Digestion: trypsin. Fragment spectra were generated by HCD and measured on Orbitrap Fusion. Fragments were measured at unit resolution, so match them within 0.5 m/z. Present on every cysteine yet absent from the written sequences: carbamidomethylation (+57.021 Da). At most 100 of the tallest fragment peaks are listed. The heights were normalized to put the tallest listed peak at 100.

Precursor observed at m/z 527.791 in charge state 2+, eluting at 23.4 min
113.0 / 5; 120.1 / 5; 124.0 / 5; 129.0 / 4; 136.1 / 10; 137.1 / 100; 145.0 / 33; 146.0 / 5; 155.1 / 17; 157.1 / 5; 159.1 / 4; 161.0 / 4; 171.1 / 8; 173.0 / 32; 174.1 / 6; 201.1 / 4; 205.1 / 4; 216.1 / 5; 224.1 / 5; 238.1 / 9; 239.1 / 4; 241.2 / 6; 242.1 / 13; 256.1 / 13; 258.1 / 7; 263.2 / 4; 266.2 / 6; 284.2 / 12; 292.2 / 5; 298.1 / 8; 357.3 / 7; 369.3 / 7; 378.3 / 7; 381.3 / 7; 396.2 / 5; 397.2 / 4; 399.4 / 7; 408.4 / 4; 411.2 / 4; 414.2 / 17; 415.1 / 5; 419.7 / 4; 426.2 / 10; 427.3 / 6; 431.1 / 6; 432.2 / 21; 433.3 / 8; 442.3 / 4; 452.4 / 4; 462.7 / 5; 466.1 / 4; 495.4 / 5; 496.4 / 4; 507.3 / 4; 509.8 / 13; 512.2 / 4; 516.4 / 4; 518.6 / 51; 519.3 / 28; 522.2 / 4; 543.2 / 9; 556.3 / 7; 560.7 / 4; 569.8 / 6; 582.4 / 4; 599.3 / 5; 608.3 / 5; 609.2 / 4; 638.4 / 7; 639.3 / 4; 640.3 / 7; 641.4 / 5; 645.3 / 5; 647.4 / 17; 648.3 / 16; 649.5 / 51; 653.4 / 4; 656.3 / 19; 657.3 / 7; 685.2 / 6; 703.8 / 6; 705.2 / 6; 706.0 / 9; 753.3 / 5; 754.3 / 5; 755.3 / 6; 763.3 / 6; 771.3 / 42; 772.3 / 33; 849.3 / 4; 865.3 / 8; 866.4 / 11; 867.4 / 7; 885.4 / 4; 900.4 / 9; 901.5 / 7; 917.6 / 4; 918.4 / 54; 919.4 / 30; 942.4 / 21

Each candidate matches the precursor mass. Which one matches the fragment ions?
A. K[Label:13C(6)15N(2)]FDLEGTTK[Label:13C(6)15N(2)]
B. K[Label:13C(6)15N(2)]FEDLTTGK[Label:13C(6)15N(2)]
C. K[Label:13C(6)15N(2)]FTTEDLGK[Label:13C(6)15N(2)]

(A)
In terms of matched b and y ions, the counts are 13 for A, 7 for B and 5 for C.

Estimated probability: 0.99
Fragment matches:
120.1 → F immonium
137.1 → y1-H2O
155.1 → y1
238.1 → y2-H2O
256.1 → y2 or a2
266.2 → b2-H2O
284.2 → b2
357.3 → y3
396.2 → y4-H2O
414.2 → y4
415.1 → y4 13C
512.2 → b4
518.6 → parent-H2O++
543.2 → y5
656.3 → y6
657.3 → y6 13C
753.3 → y7-H2O
771.3 → y7
900.4 → b8
918.4 → y8
919.4 → y8 13C